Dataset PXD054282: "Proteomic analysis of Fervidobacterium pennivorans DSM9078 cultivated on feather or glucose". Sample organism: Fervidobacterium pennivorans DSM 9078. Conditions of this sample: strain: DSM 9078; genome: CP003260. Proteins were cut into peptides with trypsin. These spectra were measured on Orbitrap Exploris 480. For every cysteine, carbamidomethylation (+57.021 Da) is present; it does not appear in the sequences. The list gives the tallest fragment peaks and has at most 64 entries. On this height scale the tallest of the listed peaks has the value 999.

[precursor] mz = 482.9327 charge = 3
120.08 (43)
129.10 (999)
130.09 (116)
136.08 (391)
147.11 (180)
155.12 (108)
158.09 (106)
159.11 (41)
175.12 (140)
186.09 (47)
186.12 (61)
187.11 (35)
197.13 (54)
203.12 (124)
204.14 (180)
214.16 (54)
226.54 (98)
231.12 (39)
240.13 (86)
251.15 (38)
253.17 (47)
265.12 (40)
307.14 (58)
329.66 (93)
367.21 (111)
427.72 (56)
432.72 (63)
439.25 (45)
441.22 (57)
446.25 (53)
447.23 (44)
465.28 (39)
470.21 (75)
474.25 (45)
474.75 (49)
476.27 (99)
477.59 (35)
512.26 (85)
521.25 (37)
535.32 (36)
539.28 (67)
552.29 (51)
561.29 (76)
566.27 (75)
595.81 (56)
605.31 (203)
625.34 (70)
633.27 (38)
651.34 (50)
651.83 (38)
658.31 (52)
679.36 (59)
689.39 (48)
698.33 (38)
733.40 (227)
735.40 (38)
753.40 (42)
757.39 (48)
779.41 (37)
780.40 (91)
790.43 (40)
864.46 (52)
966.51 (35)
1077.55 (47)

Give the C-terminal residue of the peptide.
K, lysine.

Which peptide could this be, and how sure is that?
- KQIADTTKDLQ(deam)GK (prob. 0.98)

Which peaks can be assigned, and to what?
b_2-H2O(2+) at 120.08, y_1-H2O at 129.10, y_1-NH3 at 130.09, y_1 at 147.11, y_2-H2O at 186.12, y_2-NH3 at 187.11, y_2 at 204.14, b_2-NH3 at 240.13, y_10(2+) at 539.28, y_5 at 561.29, y_11(2+) at 595.81, y_12-NH3(2+) at 651.34, y_6 at 689.39, y_7 at 790.43, y_10 at 1077.55

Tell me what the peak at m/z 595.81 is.
Assignment for m/z 595.81: y_11(2+), i.e. the last 11 residues (IADTTKDLQGK), charge 2+.

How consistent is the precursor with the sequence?
+2.6 ppm, based on a calculated m/z of 482.9315.